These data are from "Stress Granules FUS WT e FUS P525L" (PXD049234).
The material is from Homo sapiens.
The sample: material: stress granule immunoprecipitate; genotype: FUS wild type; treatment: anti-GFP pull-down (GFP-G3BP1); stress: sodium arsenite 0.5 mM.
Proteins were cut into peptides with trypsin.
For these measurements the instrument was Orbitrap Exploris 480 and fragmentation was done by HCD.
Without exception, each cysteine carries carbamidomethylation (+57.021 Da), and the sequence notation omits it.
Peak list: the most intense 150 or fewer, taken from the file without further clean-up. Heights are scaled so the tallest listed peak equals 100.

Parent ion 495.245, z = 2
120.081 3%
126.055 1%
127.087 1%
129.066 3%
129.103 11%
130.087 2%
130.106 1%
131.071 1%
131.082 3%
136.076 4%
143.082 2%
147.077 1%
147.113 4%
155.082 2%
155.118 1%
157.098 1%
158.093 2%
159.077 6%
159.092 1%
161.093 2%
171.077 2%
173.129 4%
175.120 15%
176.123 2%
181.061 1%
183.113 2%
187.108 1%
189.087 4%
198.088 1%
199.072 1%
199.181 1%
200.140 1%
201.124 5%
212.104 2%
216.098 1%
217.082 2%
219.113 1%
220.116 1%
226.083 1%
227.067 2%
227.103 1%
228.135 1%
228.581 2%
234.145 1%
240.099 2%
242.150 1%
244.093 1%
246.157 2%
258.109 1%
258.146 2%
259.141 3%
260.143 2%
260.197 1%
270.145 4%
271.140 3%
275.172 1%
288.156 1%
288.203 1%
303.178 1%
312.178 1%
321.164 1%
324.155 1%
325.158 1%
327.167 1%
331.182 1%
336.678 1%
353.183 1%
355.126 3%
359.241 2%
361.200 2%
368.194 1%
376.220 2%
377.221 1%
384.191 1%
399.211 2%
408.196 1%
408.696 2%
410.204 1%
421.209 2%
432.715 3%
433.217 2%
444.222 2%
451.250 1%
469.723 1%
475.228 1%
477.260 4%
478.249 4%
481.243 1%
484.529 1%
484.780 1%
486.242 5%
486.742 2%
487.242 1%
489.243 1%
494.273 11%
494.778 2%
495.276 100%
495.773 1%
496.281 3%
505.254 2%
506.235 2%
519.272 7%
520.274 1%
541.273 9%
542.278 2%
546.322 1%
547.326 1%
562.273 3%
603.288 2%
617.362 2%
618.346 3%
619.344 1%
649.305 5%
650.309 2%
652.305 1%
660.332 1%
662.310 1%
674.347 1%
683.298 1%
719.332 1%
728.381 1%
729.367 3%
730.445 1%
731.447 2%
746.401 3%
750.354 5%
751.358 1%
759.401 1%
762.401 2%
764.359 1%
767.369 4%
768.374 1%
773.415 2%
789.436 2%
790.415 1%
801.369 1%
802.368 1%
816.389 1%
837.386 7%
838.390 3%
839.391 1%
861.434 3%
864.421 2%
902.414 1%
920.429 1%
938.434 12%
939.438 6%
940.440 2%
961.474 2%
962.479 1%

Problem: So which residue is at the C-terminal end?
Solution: R, arginine.

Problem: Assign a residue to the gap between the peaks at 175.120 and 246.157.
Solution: The separation is 71.037, consistent with alanine (A) at residue mass 71.037.

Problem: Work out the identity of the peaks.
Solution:
175.120  y1
246.157  y2
359.241  y3
519.272  y4
618.346  y5
746.401  y6
861.434  y7
244.093  b2
158.093  y1-NH3
729.367  y6-NH3
226.083  b2-H2O
227.067  b2-NH3
355.126  b3-NH3
216.098  a2
486.242  p-H2O++
176.123  y1 iso1
486.742  p-H2O++ iso1
487.242  p-H2O++ iso2
520.274  y4 iso1
619.344  y5 iso1

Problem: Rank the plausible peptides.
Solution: QDQVCIAR
Match probability: 99%

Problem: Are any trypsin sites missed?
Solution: The peptide contains none.